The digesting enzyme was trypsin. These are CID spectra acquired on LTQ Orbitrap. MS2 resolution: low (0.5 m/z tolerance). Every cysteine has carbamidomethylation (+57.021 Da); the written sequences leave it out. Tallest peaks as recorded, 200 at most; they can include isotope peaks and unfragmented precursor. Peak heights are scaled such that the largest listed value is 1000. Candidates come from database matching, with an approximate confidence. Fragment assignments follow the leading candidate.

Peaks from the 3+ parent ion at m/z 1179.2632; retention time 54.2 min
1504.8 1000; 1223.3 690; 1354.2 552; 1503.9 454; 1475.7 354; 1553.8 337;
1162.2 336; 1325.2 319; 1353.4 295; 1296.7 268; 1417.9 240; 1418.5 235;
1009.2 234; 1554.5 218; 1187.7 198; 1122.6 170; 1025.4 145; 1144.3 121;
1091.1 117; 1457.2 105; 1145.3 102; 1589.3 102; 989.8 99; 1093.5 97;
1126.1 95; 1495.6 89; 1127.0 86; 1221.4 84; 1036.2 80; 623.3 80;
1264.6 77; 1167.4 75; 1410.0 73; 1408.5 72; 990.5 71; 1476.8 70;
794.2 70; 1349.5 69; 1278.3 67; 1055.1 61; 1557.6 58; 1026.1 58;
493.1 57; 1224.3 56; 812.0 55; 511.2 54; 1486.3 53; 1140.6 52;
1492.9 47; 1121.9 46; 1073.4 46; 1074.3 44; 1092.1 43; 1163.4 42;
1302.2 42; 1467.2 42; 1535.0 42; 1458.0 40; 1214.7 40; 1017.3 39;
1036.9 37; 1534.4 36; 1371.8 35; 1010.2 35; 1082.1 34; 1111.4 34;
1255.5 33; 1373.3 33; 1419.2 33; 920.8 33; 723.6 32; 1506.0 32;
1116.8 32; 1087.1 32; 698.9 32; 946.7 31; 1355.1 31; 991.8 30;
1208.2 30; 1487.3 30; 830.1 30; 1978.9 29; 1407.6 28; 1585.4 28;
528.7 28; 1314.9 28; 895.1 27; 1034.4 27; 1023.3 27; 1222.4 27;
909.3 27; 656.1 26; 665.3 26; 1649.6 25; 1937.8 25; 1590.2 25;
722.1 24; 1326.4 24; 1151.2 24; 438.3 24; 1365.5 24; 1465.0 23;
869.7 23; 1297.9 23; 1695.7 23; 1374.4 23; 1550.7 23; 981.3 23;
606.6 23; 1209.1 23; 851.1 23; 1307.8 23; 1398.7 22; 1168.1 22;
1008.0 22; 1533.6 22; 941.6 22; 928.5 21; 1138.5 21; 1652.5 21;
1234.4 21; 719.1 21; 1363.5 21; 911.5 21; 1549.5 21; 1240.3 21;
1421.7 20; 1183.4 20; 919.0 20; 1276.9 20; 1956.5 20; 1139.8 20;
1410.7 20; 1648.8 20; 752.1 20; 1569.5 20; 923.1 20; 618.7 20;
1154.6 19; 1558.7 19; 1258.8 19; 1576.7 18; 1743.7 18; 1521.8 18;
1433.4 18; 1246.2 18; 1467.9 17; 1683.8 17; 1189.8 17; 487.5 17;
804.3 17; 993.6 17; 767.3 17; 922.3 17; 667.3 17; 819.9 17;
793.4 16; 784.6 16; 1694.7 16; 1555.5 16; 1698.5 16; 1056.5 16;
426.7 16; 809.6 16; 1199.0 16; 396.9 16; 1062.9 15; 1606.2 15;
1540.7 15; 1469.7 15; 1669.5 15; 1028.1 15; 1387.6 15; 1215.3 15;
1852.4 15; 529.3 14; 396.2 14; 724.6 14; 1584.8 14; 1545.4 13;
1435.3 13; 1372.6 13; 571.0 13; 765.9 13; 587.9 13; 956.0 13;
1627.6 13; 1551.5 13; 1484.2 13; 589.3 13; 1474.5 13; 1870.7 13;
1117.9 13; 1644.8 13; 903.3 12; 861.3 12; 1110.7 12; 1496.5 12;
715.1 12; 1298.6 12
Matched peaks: 623.3 -> y6 | 722.1 -> y7 | 1009.2 -> y10 | 1221.4 -> y12 | 1349.5 -> y13 | 1533.6 -> y15 | 989.8 -> y19++ | 1025.4 -> y20++ | 1187.7 -> y23++ | 1223.3 -> y24++ | 1296.7 -> y25++ | 1325.2 -> y26++ | 1353.4 -> y27++ | 1417.9 -> y28++ | 1475.7 -> y29++ | 1503.9 -> y30++ | 1553.8 -> y31++ | 1036.2 -> y31+++ | 1589.3 -> y32++ | 830.1 -> b9 | 1091.1 -> b12 | 1162.2 -> b13 | 1373.3 -> b15 | 1486.3 -> b16 | 1557.6 -> b17 | 1407.6 -> b29++ | 1457.2 -> b30++ | 1144.3 -> b13-H2O | 1122.6 -> y34+++ or y11 | 1495.6 -> y30-NH3++ or y30-H2O++ | 1010.2 -> y10 13C | 1092.1 -> b12 13C | 1145.3 -> b13-H2O 13C | 1163.4 -> b13 13C | 1222.4 -> y12 13C | 1374.4 -> b15 13C | 1487.3 -> b16 13C | 1558.7 -> b17 13C
Candidates, best first: {"GLSTAVGDEGGFAPNLASNEDALKVISEAVANAGYK": "99%"}
Modified residues: none
Elemental formula: C153H243N41O55
Calculated monoisotopic mass: 3534.7478 Da
Precursor error: +5.6 ppm
Backbone bonds with an ion: 19 of 35
Measured neutral mass: 3534.768 Da
Stretches of unproven order: G1-T4, P14-N15, S18-D21, A22-L23, V25-I26, S27-A29, A31-K36